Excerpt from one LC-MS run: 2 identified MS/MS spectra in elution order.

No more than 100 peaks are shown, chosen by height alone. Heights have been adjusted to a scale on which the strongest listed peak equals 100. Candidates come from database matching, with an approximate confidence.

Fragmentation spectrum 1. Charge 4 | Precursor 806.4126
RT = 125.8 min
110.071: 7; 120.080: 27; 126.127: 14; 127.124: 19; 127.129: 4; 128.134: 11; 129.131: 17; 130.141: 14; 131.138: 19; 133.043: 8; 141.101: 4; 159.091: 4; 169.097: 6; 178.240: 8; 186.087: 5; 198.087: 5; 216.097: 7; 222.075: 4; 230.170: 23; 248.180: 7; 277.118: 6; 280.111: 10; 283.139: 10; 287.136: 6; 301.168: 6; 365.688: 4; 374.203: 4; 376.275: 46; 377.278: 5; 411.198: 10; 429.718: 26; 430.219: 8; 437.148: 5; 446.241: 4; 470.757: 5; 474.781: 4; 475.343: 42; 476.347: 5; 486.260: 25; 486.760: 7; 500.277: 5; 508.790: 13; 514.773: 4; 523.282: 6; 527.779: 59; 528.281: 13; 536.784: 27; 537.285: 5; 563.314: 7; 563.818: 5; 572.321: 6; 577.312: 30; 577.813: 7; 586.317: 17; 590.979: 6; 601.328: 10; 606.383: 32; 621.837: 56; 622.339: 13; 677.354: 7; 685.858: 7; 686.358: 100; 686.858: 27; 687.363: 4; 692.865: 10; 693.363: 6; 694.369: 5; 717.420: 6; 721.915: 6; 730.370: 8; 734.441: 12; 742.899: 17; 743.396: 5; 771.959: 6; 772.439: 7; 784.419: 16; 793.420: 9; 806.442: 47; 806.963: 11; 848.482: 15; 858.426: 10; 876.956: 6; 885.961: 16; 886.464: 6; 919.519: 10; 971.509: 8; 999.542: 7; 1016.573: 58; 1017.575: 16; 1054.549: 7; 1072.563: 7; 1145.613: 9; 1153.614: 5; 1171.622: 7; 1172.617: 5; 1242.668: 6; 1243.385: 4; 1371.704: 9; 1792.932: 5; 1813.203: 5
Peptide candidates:
- [TMT6plex]-AYHEQLTVAEITNAC[Carbamidomethyl]FEPANQMVK[TMT6plex]: firm, 99%
Chemical formula: C136[13C]8H226N34[15N]2O43S2
Calculated mass: 3221.6255 Da
Labelled peaks:
Imm-H: 110.071
Imm-F: 120.080
reporter: 126.127
reporter: 127.124
reporter: 127.129
reporter: 128.134
reporter: 129.131
reporter: 130.141
reporter: 131.138
Imm-C(cam): 133.043
internal PA-CO: 141.101
internal PA: 169.097
internal NA: 186.087
internal TN-H2O: 198.087
internal TN: 216.097
whole tag: 230.170
internal FE: 277.118
internal PAN: 283.139
internal TNA: 287.136
b3²⁺: 301.168
b4²⁺: 365.688
y1: 376.275
y1 M+1: 377.278
internal PANQ: 411.198
b5²⁺: 429.718
b5²⁺ M+1: 430.219
internal C[Carbamidomethyl]FE: 437.148
y2: 475.343
y2 M+1: 476.347
b6²⁺: 486.260
b6²⁺ M+1: 486.760
y7-NH3²⁺: 500.277
y7²⁺: 508.790
b7-H2O²⁺: 527.779
b7-H2O²⁺ M+1: 528.281
b7²⁺: 536.784
b7²⁺ M+1: 537.285
b8-H2O²⁺: 577.312
b8-H2O²⁺ M+1: 577.813
b8²⁺: 586.317
b3: 601.328
y3: 606.383
b9²⁺: 621.837
b9²⁺ M+1: 622.339
b10-H2O²⁺: 677.354
b10²⁺: 686.358
b10²⁺ M+1: 686.858
b10²⁺ M+2: 687.363
y4-NH3: 717.420
b4: 730.370
y4: 734.441
b11²⁺: 742.899
b11²⁺ M+1: 743.396
b12-H2O²⁺: 784.419
b12²⁺: 793.420
y5: 848.482
b5: 858.426
b14-H2O²⁺: 876.956
b14²⁺: 885.961
b14²⁺ M+1: 886.464
y6: 919.519
b6: 971.509
y7-NH3: 999.542
y7: 1016.573
y7 M+1: 1017.575
b7-H2O: 1054.549
b7: 1072.563
y8: 1145.613
b8-H2O: 1153.614
b8: 1171.622
b8 M+1: 1172.617
b9: 1242.668
b10: 1371.704

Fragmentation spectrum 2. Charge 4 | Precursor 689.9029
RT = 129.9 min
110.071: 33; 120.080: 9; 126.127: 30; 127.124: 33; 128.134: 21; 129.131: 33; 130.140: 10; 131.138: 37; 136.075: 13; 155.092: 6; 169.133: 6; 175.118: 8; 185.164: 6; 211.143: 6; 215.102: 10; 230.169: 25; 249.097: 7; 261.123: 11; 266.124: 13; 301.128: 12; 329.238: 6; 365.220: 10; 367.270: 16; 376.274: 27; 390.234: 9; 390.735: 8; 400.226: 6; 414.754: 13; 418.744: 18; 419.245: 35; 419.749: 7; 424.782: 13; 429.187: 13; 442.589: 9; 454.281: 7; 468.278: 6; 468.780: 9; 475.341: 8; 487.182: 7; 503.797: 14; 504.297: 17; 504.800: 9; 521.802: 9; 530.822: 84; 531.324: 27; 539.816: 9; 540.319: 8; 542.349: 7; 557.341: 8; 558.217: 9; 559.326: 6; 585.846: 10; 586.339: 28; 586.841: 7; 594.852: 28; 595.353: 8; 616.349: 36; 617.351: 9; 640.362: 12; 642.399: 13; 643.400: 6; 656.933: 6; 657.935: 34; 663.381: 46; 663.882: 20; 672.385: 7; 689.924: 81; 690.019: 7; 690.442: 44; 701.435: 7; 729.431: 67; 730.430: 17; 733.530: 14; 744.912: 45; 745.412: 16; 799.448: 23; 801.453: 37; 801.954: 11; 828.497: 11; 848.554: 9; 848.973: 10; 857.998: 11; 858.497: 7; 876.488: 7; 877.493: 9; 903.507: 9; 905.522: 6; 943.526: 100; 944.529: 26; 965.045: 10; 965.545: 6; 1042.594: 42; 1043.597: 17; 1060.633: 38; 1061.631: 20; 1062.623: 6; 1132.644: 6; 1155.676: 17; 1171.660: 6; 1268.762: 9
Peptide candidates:
- [TMT6plex]-VTEGLVDVILYHQPDDK[TMT6plex]K[TMT6plex]: firm, 99%
Chemical formula: C117[13C]12H209N26[15N]3O36
Calculated mass: 2755.5729 Da
Labelled peaks:
Imm-H: 110.071
reporter: 126.127
reporter: 127.124
reporter: 128.134
reporter: 129.131
reporter: 130.140
reporter: 131.138
Imm-Y: 136.075
internal VD: 215.102
whole tag: 230.169
internal HQ: 266.124
internal YH: 301.128
b1: 329.238
y2²⁺: 367.270
y1: 376.274
y3²⁺: 424.782
internal YHQ: 429.187
y7³⁺: 442.589
y5²⁺: 530.822
y5²⁺ M+1: 531.324
b3: 559.326
y6-H2O²⁺: 585.846
y6-NH3²⁺: 586.339
y6-NH3²⁺ M+1: 586.841
y6²⁺: 594.852
y6²⁺ M+1: 595.353
b4: 616.349
b4 M+1: 617.351
y7²⁺: 663.381
y7²⁺ M+1: 663.882
a5: 701.435
b5: 729.431
b5 M+1: 730.430
y2: 733.530
y8²⁺: 744.912
y8²⁺ M+1: 745.412
y9²⁺: 801.453
y9²⁺ M+1: 801.954
b6: 828.497
y3: 848.554
b13²⁺: 848.973
y10²⁺: 857.998
y10²⁺ M+1: 858.497
b7: 943.526
b7 M+1: 944.529
y12²⁺: 965.045
y12²⁺ M+1: 965.545
b8: 1042.594
b8 M+1: 1043.597
y5: 1060.633
y5 M+1: 1061.631
b9: 1155.676
y6-NH3: 1171.660
b10: 1268.762

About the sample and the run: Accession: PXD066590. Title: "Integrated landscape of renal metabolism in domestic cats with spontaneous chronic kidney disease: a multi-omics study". organism=Felis catus. Recorded for this sample: material: kidney cortex. Cleavage enzyme: trypsin. MS used: Orbitrap Fusion Lumos.